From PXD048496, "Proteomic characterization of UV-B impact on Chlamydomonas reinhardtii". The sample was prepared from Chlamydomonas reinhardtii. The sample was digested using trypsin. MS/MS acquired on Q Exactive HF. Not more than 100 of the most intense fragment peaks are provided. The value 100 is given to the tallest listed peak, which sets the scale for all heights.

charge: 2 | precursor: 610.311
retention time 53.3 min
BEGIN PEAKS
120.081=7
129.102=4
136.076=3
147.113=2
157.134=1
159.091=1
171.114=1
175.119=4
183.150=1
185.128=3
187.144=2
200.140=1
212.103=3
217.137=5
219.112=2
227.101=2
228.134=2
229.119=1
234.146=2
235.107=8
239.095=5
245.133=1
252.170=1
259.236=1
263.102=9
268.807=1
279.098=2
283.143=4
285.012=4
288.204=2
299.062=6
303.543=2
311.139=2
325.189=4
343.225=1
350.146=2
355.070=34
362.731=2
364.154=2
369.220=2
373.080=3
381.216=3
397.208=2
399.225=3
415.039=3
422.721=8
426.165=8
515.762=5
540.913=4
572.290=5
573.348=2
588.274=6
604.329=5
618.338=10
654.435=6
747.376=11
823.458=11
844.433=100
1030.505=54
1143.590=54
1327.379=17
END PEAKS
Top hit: DFLPEQMAIR - confident, 99%
Monoisotopic mass: 1218.6067 Da | Bonds covered: 6 of 9 | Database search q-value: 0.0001 | Protein: Aminoacyl-transfer RNA synthetases class-II family profile domain-containing protein (CHLRE_02g142352v5, A0A2K3E417)
Fragment matches:
y1	175.119
y2	288.204
y5	618.338
y6	747.376
y7	844.433
y7²⁺	422.721
b2	263.102
a2	235.107
F immonium	120.081